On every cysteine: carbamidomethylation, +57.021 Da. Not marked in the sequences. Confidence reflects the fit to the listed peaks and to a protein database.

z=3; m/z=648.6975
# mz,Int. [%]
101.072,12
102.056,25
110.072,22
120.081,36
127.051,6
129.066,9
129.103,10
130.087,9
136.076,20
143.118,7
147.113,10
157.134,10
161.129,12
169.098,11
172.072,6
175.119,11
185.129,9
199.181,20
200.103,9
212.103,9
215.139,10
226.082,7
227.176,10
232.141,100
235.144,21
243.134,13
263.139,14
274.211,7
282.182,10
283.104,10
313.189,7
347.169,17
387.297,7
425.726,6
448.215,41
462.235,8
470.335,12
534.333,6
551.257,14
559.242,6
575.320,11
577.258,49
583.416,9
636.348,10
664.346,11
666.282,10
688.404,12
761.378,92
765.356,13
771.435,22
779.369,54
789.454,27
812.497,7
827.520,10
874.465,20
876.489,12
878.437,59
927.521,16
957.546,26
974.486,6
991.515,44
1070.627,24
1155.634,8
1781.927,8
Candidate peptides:
#1 YVAQLLTPALIIAETN(deam)GR: 99%
Chemical formula: C88H146N22O27
Calculated monoisotopic mass: 1943.0728 Da
Error: -1.1 ppm
Share of listed intensity explained: 57%
Bond coverage: 13 of 17
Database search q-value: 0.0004
Species: Trypanosoma brucei
Observed mass: 1943.071 Da
Peak labels: 175.119 is y1 +R; 232.141 is y2 +G; 347.169 is y3 +N(deam); 448.215 is y4 +T; 577.258 is y5 +E; 761.378 is y7 +IA; 874.465 is y8 +I; 1155.634 is y11 +PAL; 263.139 is b2 +YV; 462.235 is b4 +AQ; 575.320 is b5 +L; 688.404 is b6 +L; 789.454 is b7 +T; 957.546 is b9 +PA; 1070.627 is b10 +L; 771.435 is b7-H2O; 235.144 is a2; 157.134 is int. AL-CO; 169.098 is int. PA; 185.129 is int. AL; 199.181 is int. LL-CO; 200.103 is int. AQ; 215.139 is int. LT; 227.176 is int. LL; 282.182 is int. PAL; 313.189 is int. AQL; 101.072 is immonium Q; 102.056 is immonium E; 136.076 is immonium Y

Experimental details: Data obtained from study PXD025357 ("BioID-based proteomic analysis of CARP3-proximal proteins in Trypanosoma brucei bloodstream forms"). Taxonomy: Trypanosoma brucei. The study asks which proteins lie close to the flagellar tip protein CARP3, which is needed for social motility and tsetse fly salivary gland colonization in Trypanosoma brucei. Sample details: material: cells; time: bloodstream form. Proteins were digested with trypsin. The instrument in this experiment was Q Exactive. These are deconvoluted peaks, so an ion of higher charge, the precursor included, can appear at its 1+ m/z.